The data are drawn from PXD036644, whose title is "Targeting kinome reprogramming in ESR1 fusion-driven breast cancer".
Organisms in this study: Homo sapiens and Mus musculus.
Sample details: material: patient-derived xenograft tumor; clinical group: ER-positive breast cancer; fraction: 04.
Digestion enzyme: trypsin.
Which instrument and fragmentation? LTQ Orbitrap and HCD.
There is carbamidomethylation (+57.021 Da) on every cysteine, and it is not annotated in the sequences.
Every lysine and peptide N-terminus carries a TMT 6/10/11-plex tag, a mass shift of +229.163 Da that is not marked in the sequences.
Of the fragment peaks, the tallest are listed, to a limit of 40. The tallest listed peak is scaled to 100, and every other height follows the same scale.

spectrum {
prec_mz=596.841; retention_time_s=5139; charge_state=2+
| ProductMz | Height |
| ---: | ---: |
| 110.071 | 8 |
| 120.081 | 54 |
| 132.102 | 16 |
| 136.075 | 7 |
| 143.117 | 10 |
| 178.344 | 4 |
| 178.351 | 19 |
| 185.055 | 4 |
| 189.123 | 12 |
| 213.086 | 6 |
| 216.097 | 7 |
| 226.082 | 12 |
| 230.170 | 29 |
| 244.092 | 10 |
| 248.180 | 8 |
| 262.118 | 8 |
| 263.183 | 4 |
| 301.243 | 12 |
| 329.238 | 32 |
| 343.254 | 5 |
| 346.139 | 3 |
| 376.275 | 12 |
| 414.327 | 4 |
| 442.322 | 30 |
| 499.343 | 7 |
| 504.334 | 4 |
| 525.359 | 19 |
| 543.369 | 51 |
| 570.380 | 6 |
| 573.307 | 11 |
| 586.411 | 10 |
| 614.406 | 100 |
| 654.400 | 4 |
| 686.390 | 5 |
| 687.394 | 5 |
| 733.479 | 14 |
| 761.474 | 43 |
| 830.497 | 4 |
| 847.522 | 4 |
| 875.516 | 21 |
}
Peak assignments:
ion	m/z
y1	132.102
y2	189.123
b1	329.238
b2	442.322
b3	543.369
b4	614.406
b5	761.474
b6	875.516
b3-H2O	525.359
a1	301.243
a2	414.327
a4	586.411
a5	733.479
a6	847.522
internal NE-CO	216.097
internal NE-H2O	226.082
internal NE	244.092
internal FN	262.118
imm F	120.081
tag ion	230.170
Possible identities:
#1 VITAFNEGL [near certain]
Mods: only the fixed ones
Formula: C52[13C]4H90N11[15N]O16
Calculated monoisotopic mass: 1191.6702 Da
Explained intensity: 78%
Bond coverage: 8 of 8
Neutral mass: 1191.667 Da
Cleavage: one end was not made by the enzyme
Order not shown by the fragments: none